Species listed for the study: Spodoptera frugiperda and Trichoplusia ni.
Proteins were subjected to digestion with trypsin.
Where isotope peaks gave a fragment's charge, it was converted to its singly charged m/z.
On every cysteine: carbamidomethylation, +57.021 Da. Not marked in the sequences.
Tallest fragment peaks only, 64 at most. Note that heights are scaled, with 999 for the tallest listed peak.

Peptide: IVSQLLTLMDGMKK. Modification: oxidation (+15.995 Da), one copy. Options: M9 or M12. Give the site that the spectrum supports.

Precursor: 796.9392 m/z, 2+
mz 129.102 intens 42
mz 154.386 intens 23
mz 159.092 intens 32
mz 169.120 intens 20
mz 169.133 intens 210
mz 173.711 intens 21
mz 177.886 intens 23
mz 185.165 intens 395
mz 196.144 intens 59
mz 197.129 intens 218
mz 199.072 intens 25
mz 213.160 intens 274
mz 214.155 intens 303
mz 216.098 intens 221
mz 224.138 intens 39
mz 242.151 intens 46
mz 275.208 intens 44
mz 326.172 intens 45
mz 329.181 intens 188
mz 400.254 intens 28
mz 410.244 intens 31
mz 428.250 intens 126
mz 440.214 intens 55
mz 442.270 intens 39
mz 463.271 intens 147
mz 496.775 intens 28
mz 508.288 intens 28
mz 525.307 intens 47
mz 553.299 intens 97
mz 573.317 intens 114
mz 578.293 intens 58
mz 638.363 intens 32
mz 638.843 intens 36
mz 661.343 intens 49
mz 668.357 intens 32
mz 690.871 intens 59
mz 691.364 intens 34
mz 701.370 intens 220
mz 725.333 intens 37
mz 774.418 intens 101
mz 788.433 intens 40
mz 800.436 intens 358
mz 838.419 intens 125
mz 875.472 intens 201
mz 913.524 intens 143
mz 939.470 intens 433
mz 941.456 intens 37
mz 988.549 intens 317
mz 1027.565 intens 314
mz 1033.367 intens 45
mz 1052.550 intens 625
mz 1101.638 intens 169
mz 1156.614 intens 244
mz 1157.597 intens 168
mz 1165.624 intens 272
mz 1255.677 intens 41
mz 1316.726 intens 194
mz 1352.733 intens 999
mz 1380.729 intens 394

The modification must be on M9, not on M12, to fit y4 at 463.271 and y5 at 578.293. IVSQLLTLM(ox)DGMKK, modified at M9.

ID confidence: 0.99
Explained peaks: 129.102 y1-H2O, 185.165 a2, 213.160 b2, 275.208 y2, 329.181 int. SQL, 400.254 a4, 410.244 b4-H2O, 428.250 b4, 442.270 int. SQLL, 463.271 y4, 578.293 y5, 638.843 y11-NH3++, 690.871 y12++, 725.333 y6, 774.418 y7-CH4SO, 788.433 parent-NH3++, 838.419 y7, 875.472 y8-CH4SO, 939.470 y8, 988.549 y9-CH4SO, 1052.550 y9, 1101.638 y10-CH4SO, 1165.624 y10, 1316.726 y12-CH4SO, 1380.729 y12